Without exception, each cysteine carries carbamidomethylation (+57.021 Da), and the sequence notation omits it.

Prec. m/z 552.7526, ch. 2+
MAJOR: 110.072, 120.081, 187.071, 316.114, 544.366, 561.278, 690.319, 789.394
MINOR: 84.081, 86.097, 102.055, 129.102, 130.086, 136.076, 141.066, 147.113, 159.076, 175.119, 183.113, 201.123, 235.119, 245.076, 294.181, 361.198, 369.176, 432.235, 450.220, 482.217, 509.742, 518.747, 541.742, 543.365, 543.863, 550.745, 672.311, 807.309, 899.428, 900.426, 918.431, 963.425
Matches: {"ADEVEEAWR": "99%"}
Mods: none
Elemental formula: C47H69N13O18
Intensity explained: 49%
Bond coverage: 7 of 8
Protein's organism: Synechocystis sp.
Observed mass: 1103.491 Da
Order not fixed by the main ion series: A1-D2
Annotated peaks:
m/z 102.055: imm(E)
m/z 159.076: a2
m/z 175.119: y1
m/z 187.071: b2
m/z 245.076: internal DE
m/z 316.114: b3
m/z 361.198: y2
m/z 432.235: y3
m/z 561.278: y4
m/z 672.311: y5-H2O
m/z 690.319: y5
m/z 789.394: y6
m/z 900.426: y7-H2O
m/z 918.431: y7

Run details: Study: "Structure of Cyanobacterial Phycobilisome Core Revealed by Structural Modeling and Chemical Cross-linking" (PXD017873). The sample analysed here came from Synechocystis sp. PCC 6803 substr. GT-S. Recorded for this sample: treatment: BS3 chemical cross-linking. Protein cleavage by trypsin. Analysis was carried out on Q Exactive HF.